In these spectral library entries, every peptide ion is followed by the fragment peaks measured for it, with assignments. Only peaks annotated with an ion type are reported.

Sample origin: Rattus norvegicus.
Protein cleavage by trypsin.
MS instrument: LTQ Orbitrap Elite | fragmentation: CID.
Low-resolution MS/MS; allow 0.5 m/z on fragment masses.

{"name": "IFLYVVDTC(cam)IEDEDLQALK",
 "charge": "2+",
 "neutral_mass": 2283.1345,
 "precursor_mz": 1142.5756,
 "msms": [[459.23,11,"y(4)"],[608.35,9,"a(5)"],[636.42,15,"b(5)"],[687.39,15,"y(6)"],[735.44,29,"b(6)"],[931.46,36,"y(8)"],[947.07,13,"y(16)-18^2"],[951.57,12,"b(8)"],[956.07,13,"y(16)^2"],[1060.60,31,"y(9)"],[1173.59,30,"y(10)"],[1224.75,11,"b(10)"],[1333.55,45,"y(11)"],[1434.76,55,"y(12)"],[1468.69,12,"b(12)"],[1531.69,23,"y(13)-18"],[1549.71,100,"y(13)"],[1550.80,12,"y(13)+i"],[1630.78,14,"y(14)-18"],[1648.85,71,"y(14)"],[1649.78,16,"y(14)+i"],[1747.82,28,"y(15)"],[1910.90,16,"y(16)"],[1953.85,30,"b(16)"]]}
How sure: 99%